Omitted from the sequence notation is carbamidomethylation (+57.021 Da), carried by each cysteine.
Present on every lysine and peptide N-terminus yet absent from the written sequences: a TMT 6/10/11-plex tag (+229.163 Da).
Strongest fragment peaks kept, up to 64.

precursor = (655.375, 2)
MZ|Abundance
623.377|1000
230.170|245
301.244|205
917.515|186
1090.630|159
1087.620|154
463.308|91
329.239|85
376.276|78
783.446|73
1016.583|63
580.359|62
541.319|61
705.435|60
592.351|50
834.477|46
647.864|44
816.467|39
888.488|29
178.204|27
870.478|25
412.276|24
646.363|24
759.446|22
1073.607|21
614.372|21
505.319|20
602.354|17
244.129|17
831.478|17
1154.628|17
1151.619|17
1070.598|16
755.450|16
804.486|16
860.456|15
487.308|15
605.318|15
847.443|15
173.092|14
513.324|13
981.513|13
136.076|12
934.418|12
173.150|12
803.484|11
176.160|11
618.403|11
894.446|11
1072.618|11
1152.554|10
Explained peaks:
  376.28 y(1)
  463.31 y(2)
  592.35 y(3)
  705.44 y(4)
  834.48 y(5)
  981.51 y(6)
  329.24 b(1)
  605.32 b(3)
  847.44 b(5)
  816.47 y(5)-H2O
  917.52 y(6)-CH4SO
  412.28 b(2)-CH4SO
  541.32 b(3)-CH4SO
  783.45 b(5)-CH4SO
  870.48 b(6)-CH4SO
  301.24 a(1)
  623.38 p-CH4SO++
  230.17 intact tag
Candidates:
  VM[+15.9949]ELESK - 0.99
PTMs: oxidation on M2
Elemental formula: C51[13C]8H102N10[15N]2O18S
Calculated monoisotopic mass: 1308.7365 Da
Backbone bonds with an ion: 6 of 6
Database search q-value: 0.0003
From protein: Platelet-activating factor acetylhydrolase IB subunit beta (Pafah1b1, P63005)
Precursor neutral mass: 1308.735 Da
Order not fixed by the main ion series: none

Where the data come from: The sample is from Mus musculus. Experimental condition: run type: fraction series; material: liver; genotype: Hlcs floxed; time: 24 h fasted; tmt mix: eGFP-injected control and iCre-injected Hlcs liver knockout; fraction: 14. Digest: trypsin. Spectra were recorded on Orbitrap Fusion Lumos using HCD fragmentation.